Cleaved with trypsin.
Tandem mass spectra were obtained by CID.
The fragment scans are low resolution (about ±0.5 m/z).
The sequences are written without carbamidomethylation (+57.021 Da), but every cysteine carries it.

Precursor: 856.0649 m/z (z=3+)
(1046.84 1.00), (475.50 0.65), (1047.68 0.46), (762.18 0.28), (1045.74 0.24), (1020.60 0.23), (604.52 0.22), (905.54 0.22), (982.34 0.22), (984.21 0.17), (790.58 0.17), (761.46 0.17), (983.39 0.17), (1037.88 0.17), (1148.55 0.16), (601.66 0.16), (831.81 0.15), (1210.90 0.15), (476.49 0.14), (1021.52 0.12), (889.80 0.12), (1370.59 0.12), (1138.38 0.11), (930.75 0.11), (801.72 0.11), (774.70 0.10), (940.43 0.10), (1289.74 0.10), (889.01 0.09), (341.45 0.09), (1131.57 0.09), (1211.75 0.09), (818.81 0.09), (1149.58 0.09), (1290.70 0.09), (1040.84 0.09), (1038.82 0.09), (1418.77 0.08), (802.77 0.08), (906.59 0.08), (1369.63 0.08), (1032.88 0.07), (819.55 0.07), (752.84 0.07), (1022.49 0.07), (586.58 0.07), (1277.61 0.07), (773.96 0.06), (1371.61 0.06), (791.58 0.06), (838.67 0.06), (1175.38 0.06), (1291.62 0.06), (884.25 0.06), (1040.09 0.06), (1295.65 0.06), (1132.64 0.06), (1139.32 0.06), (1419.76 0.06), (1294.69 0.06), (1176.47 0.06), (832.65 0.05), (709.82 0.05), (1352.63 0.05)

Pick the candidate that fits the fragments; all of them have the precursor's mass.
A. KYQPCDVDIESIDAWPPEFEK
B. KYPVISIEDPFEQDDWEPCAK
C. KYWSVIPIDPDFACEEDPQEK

Answer: B

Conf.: 99%
Fragment annotation:
mz,ion
475.50,y4
604.52,y5
790.58,y6
905.54,y7
1020.60,y8
1148.55,y9
1277.61,y10
761.46,y12²⁺
1040.09,y17²⁺
1138.38,y19²⁺
601.66,b5
801.72,b7
930.75,b8
1045.74,b9
1289.74,b11
773.96,b13²⁺
831.81,b14²⁺
889.01,b15²⁺
982.34,b16²⁺
1046.84,b17²⁺
1175.38,b19²⁺
1131.57,y9-NH3
1037.88,b17-H2O²⁺
1210.90,b20²⁺ or y20-H2O²⁺
476.49,y4+i
791.58,y6+i
906.59,y7+i
1021.52,y8+i
1132.64,y9-NH3+i
1149.58,y9+i
1290.70,b11+i